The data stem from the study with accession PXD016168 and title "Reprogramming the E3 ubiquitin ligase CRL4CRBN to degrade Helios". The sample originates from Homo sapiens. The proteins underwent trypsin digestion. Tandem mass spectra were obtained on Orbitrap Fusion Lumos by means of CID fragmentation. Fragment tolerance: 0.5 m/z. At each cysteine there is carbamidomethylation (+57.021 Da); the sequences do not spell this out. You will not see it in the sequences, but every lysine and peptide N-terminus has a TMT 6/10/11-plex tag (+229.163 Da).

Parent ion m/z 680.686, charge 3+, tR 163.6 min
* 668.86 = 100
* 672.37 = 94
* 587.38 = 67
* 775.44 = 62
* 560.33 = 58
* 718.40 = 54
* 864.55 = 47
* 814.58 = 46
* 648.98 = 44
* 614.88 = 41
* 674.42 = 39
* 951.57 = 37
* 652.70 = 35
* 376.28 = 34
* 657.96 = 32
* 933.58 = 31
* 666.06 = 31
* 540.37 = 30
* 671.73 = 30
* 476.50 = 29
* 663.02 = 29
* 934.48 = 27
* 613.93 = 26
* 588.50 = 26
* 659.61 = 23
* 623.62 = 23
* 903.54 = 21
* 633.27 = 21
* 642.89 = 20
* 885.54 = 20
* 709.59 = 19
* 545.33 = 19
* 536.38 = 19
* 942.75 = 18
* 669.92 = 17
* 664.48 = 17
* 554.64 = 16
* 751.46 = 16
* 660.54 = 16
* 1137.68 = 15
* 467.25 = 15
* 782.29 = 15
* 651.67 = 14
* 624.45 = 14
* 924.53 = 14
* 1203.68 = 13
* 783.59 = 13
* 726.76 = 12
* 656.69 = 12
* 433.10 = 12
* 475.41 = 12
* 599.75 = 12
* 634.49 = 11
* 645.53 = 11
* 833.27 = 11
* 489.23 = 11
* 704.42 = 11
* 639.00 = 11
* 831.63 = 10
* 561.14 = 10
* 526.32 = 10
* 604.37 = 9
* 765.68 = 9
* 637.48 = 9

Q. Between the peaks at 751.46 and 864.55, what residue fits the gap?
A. Gap of 113.09 observed, consistent with residue mass 113.08 for leucine or isoleucine (L/I).

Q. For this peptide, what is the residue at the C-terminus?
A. Arginine (R)

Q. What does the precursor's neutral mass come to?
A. Using (m/z − 1.00728) × 3, the mass is 2039.036 Da.

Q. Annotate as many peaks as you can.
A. y5+ = 587.38, y6+ = 674.42, y7+ = 775.44, y8+ = 903.54, y9++ = 545.33, y11++ = 645.53, b3+ = 637.48, b5+ = 751.46, b6+ = 864.55, b7+ = 951.57, b8+ = 1137.68, y8-H2O+ = 885.54, b8-H2O++ = 560.33, b11-H2O++ = 718.40, b15-H2O++ = 924.53, b15++ or b7-H2O+ = 933.58, y5+ 13C = 588.50

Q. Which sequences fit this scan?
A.
1. M[+15.9949]FIGGLSWQTSPDSLR (confident)

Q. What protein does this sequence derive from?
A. RNA-binding protein Musashi homolog 2 (MSI2, Q96DH6), residues 23 to 38.

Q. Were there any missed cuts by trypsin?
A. No missed sites.

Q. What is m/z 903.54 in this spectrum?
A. The peak at m/z 903.54 is assigned to y8+, which represents the last 8 residues (QTSPDSLR), charge 1+.

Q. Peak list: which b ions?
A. b3, b5, b6, b7 and b8.